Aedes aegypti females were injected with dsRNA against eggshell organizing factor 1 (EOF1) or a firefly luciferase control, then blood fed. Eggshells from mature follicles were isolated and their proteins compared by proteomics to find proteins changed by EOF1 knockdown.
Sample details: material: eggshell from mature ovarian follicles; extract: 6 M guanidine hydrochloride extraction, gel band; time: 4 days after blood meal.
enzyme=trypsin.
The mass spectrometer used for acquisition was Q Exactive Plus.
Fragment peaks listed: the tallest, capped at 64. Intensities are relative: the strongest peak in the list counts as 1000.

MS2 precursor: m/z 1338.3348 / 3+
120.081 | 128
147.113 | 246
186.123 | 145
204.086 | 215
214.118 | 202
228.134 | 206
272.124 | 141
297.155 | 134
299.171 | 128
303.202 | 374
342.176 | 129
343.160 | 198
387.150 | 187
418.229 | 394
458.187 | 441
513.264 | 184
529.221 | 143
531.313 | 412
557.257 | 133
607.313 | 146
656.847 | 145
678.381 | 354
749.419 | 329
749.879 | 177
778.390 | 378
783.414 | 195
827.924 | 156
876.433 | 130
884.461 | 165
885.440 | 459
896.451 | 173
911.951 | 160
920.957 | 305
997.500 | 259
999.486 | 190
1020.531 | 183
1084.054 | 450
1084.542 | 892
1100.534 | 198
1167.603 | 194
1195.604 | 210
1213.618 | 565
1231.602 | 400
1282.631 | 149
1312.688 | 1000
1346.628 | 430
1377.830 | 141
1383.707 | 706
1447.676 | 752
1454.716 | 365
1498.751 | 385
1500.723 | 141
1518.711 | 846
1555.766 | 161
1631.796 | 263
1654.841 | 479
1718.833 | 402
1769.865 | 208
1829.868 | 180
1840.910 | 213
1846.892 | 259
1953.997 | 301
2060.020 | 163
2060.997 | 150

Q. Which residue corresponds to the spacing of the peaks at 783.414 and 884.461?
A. Spacing 101.047 -> threonine (T), residue mass 101.048.

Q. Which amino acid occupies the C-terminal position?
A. Lysine (K)

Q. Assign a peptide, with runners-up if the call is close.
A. VFTGQLHTDTLVADGVDAINVQSLATDFSTM(ox)AFLDGVK
Assignment confidence: 0.99
Alternatives: none found

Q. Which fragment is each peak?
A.
* 120.081 = imm(F)
* 147.113 = y1
* 186.123 = int(NV-CO)
* 214.118 = int(NV)
* 228.134 = int(IN)
* 272.124 = int(DGV)
* 299.171 = int(GQL)
* 303.202 = y3
* 342.176 = int(NVQ)
* 343.160 = int(VADG)
* 387.150 = int(DGVD)
* 418.229 = y4
* 531.313 = y5
* 607.313 = b11^2+
* 656.847 = b12^2+
* 678.381 = y6
* 749.419 = y7
* 749.879 = b14^2+
* 778.390 = b15^2+
* 783.414 = b7
* 827.924 = b16^2+
* 876.433 = b17-H2O^2+
* 884.461 = b8
* 885.440 = b17^2+
* 896.451 = y8
* 911.951 = b18-H2O^2+
* 920.957 = b18^2+
* 997.500 = y9
* 999.486 = b9
* 1020.531 = y10-CH4SO
* 1084.054 = b21^2+
* 1084.542 = y10
* 1100.534 = b10
* 1167.603 = y11-CH4SO
* 1195.604 = b11-H2O
* 1213.618 = b11
* 1231.602 = y11
* 1282.631 = y12-CH4SO
* 1312.688 = b12
* 1346.628 = y12
* 1447.676 = y13
* 1454.716 = y14-CH4SO
* 1498.751 = b14
* 1518.711 = y14
* 1555.766 = b15
* 1631.796 = y15
* 1654.841 = b16
* 1718.833 = y16
* 1769.865 = b17
* 1829.868 = y17-NH3
* 1840.910 = b18
* 1846.892 = y17
* 1953.997 = b19

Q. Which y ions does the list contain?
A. y1, y3, y4, y5, y6, y7, y8, y9, y10, y11, y12, y13, y14, y15, y16 and y17.

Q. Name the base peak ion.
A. For m/z 1312.688, the assignment is b12: the first 12 residues (VFTGQLHTDTLV), charge 1+.